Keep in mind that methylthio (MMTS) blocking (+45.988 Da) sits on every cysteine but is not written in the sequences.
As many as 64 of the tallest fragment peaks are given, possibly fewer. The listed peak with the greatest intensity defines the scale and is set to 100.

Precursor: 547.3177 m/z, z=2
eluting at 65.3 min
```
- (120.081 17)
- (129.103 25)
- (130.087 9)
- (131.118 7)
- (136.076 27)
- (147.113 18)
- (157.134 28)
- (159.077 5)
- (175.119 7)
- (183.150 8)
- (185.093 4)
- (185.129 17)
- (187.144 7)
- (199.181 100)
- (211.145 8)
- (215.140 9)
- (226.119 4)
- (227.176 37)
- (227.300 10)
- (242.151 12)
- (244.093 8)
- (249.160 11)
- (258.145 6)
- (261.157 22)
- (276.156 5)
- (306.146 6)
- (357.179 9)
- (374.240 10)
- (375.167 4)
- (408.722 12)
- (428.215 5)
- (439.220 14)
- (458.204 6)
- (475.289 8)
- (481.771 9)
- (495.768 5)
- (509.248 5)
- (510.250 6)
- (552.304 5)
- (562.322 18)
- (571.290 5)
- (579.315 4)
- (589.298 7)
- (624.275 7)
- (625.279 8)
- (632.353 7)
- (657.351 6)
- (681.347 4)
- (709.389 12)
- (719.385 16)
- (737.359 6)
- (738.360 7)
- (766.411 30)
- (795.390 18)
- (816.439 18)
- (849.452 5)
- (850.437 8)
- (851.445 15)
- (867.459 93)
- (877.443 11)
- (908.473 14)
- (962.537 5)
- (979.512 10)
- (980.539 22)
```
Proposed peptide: ILTGFSTLNK
Certainty: very strong, 99%
Mods: none
Matched intensity: 54%
Bond coverage: 9 of 9
Peptide ends: one end was not made by the enzyme
Stretches of unproven order: none
Peak identities: 147.113 = y1 +K; 261.157 = y2 +N; 374.240 = y3 +L; 475.289 = y4 +T; 562.322 = y5 +S; 709.389 = y6 +F; 766.411 = y7 +G; 867.459 = y8 +T; 980.539 = y9 +L; 227.176 = b2 +IL; 129.103 = y1-H2O; 130.087 = y1-NH3; 849.452 = y8-H2O; 850.437 = y8-NH3; 962.537 = y9-H2O; 481.771 = y9-H2O^2; 199.181 = a2; 159.077 = internal-TG; 187.144 = internal-LT-CO; 215.140 = internal-LT; 306.146 = internal-TGF; 120.081 = F immonium

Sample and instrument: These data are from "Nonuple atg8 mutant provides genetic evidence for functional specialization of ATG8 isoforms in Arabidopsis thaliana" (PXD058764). The sample derives from Arabidopsis thaliana. Experimental condition: strain: Col-0; material: seedlings, 7-day-old; extract: streptavidin pull-down of biotinylated proteins, on-bead trypsin digest. The peptides result from digestion with trypsin. Acquisition details: instrument Orbitrap Exploris 480, fragmentation HCD.